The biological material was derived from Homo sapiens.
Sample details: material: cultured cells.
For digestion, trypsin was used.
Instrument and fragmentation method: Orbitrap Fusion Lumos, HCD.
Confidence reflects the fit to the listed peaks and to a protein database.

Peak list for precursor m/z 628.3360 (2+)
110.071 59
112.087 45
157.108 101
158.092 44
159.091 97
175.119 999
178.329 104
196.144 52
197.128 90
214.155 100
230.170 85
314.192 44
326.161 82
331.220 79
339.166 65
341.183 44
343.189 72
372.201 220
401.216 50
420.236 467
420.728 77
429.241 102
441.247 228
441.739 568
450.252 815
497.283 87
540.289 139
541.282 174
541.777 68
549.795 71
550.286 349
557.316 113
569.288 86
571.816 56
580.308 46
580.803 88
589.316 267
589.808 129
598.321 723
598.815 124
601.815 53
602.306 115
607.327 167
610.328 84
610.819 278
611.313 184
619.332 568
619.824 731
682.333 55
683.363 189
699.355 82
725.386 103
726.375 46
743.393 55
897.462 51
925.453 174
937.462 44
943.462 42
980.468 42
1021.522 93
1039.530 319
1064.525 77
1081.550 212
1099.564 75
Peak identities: 112.087 imm(R-NH3), 157.108 y1-H2O, 158.092 y1-NH3, 159.091 imm(W), 175.119 y1, 214.155 a2, 314.192 y2-NH3, 331.220 y2, 339.166 b3-H2O, 343.189 int. RW, 372.201 y5^2+, 441.247 y6-H2O^2+, 441.739 y6-NH3^2+, 450.252 y6^2+, 540.289 y4-NH3, 541.282 b8^2+, 557.316 y4, 619.332 parent-H2O^2+, 619.824 parent-NH3^2+, 682.333 b5-NH3, 699.355 b5, 725.386 y5-H2O, 726.375 y5-NH3, 743.393 y5, 897.462 a7, 925.453 b7, 1064.525 b8-NH3, 1081.550 b8
Interpretation: QLDRWPERR
Probability correct: 45%
Competing matches: QLDWRPERR (prob. 30%)
The order of two neighbouring residues is in doubt.
Measured neutral mass: 1254.657 Da